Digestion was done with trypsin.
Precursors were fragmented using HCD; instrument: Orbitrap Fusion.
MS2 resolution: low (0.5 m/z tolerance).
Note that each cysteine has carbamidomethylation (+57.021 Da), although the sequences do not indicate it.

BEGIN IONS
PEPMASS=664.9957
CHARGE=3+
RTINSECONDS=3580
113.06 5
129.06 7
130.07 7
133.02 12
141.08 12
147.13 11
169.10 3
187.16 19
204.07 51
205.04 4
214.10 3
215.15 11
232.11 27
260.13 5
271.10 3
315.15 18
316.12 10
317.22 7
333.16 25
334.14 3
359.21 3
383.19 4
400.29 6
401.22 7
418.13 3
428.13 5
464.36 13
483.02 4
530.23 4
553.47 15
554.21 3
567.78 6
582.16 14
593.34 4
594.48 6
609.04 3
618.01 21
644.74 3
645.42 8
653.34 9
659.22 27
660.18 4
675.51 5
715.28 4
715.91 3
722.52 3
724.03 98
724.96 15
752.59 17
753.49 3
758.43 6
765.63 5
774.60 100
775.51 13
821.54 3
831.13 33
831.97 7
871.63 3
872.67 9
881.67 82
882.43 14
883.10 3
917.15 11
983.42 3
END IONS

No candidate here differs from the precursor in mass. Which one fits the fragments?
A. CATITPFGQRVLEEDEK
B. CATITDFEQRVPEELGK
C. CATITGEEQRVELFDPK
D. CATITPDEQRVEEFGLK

Best fit: D
The b and y ion matches total 11 for A, 11 for B, 9 for C and 19 for D.

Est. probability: 0.99
Annotated peaks: y1-17 130.07, a1 133.02, y1 147.13, a2 204.07, b2-18 214.10, b2 232.11, y2 260.13, b3-18 315.15, b3 333.16, b4-18 428.13, y4 464.36, y9^2 553.47, y5 593.34, y10^2 618.01, p-18^3 659.22, y11^2 675.51, y6 722.52, y12^2 724.03, y13^2 774.60, y7 821.54, y14^2 831.13, y15-18^2 872.67, y15^2 881.67, y16^2 917.15